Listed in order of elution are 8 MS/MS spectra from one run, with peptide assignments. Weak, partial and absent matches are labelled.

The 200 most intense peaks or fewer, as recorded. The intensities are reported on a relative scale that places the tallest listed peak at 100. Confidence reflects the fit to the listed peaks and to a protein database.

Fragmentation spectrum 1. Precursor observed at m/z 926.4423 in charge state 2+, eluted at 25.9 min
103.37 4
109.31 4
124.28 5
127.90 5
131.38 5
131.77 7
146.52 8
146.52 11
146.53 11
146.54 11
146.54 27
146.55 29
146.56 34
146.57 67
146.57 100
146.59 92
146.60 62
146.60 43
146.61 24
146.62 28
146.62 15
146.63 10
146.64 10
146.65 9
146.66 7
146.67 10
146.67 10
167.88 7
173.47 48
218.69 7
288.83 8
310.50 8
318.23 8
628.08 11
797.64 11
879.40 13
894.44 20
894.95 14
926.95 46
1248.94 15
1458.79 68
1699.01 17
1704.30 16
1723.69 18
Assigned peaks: no assignments
Call: no confident match

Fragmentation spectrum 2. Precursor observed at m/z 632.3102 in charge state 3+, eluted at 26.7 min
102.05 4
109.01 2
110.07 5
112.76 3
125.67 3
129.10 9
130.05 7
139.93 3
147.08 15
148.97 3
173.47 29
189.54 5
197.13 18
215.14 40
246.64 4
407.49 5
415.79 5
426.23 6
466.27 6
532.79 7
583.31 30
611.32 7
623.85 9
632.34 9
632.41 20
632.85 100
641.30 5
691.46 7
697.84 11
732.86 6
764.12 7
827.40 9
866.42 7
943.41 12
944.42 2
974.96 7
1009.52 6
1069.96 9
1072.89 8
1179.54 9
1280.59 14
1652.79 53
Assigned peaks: 147.08 is y1, 943.41 is y8, 1179.54 is y10, 1280.59 is y11, 732.86 is y13²⁺, 1652.79 is y15, 130.05 is y1-NH3, 102.05 is a1, 215.14 is a2, 110.07 is imm H, 944.42 is y8+i
Call: ELSTAITHVHKEEGSEQ
Probability correct: 0.90
PTMs: none
Backbone bonds with an ion: 6 of 16
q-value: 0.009

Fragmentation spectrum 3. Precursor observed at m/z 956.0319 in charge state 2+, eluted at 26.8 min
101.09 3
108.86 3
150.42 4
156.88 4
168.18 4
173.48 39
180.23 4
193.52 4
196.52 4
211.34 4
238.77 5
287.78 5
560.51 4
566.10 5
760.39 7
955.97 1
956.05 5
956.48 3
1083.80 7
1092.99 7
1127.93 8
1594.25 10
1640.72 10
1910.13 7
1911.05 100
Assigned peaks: no assignments
Call: unidentified

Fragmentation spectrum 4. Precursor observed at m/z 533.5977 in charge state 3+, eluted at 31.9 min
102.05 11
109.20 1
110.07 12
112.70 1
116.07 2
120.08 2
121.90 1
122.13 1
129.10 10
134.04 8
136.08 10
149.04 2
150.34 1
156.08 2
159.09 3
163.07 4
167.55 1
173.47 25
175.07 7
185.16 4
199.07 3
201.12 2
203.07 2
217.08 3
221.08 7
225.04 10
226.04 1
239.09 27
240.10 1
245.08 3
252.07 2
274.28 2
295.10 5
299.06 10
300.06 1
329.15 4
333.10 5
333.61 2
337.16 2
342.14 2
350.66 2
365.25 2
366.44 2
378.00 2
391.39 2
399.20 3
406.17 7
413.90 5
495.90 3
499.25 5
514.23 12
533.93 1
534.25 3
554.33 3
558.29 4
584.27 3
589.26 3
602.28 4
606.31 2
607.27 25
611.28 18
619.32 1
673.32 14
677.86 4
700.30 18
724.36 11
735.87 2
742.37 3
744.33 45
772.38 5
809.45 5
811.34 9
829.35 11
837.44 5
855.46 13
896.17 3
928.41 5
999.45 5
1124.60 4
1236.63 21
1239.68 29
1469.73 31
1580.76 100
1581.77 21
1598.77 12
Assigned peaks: 607.27 is y5, 744.33 is y6, 1239.68 is y10, 413.90 is y10³⁺, 677.86 is y11²⁺, 1469.73 is y12, 245.08 is b2, 742.37 is b6, 855.46 is b7, 175.07 is y2-H2O, 589.26 is y5-H2O, 611.28 is b5-H2O, 724.36 is b6-H2O, 837.44 is b7-H2O, 102.05 is a1, 217.08 is a2, 1598.77 is p, 110.07 is imm H
Call: EDDLRLIHERESS
Probability correct: 0.98
PTMs: none
Backbone bonds with an ion: 6 of 12
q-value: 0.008

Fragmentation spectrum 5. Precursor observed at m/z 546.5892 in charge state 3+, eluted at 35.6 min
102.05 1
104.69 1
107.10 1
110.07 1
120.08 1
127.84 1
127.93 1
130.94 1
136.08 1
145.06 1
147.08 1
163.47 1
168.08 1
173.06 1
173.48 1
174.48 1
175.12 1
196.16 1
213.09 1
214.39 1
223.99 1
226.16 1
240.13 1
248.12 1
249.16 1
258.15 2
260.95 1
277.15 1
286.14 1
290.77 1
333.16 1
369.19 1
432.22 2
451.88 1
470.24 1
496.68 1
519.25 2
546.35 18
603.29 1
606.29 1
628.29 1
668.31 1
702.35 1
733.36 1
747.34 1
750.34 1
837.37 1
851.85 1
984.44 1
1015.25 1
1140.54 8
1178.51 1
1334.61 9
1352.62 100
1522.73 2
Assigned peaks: 175.12 is y1, 432.22 is y4, 519.25 is y5, 606.29 is y6, 750.34 is y8, 837.37 is y9, 984.44 is y10, 1140.54 is y11, 628.29 is y12²⁺, 1352.62 is y13, 733.36 is y14²⁺, 1522.73 is y15, 173.06 is b2, 286.14 is b3, 1334.61 is b14, 668.31 is y13-NH3²⁺, 145.06 is a2, 258.15 is a3, 213.09 is PD internal, 369.19 is PDR internal, 603.29 is PDRFS internal, 102.05 is imm E, 120.08 is imm F
Call: DGIPDRFSGSSSGAER
Probability correct: 0.99
PTMs: none
Backbone bonds with an ion: 13 of 15
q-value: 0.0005

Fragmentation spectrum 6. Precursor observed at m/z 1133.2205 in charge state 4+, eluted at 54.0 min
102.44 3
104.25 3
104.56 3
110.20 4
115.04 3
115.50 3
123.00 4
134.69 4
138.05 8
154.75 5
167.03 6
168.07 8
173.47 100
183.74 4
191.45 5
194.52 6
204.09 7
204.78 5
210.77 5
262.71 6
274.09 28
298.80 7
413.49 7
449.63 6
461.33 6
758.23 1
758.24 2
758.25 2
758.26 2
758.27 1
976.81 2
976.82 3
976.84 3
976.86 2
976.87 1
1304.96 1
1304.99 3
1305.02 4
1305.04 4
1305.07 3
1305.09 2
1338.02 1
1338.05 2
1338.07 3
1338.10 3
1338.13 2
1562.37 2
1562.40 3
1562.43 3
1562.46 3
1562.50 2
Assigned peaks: no assignments
Call: unknown

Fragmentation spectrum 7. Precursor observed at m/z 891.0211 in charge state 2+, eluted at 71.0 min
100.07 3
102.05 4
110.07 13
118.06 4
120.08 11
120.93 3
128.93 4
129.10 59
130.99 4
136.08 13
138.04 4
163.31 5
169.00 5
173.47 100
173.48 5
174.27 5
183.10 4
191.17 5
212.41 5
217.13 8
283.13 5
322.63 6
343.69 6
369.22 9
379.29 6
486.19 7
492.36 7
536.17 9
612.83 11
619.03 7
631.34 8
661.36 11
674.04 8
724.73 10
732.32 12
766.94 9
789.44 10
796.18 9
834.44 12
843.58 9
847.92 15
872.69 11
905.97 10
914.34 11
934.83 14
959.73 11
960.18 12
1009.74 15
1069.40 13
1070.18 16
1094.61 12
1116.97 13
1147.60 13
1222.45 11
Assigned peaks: no assignments
Call: unassigned

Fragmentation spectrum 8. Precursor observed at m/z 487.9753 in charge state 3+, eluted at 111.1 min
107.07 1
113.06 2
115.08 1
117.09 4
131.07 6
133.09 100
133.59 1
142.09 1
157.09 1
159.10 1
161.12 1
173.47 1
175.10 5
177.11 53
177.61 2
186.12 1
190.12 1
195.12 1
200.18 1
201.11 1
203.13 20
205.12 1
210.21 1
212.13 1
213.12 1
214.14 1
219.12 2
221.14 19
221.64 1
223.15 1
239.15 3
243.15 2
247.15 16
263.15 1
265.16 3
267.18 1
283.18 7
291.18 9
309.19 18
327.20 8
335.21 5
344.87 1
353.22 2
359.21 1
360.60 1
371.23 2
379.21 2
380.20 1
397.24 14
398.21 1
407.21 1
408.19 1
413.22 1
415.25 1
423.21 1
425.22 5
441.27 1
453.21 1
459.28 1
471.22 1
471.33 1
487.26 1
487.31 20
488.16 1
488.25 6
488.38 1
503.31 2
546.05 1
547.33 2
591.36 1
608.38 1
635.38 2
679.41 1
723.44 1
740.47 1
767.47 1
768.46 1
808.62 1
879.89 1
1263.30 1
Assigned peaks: no assignments
Call: unknown

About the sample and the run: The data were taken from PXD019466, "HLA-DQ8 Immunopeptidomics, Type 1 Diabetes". This sample is of Homo sapiens origin. Conditions of this sample: material: B lymphoblastoid cells (EBV-transformed), HLA-DQ8 immunopurified peptides; extract: anti-HLA-DQ immunoaffinity, acid elution. Protease: none. Instrument of acquisition: Orbitrap Fusion.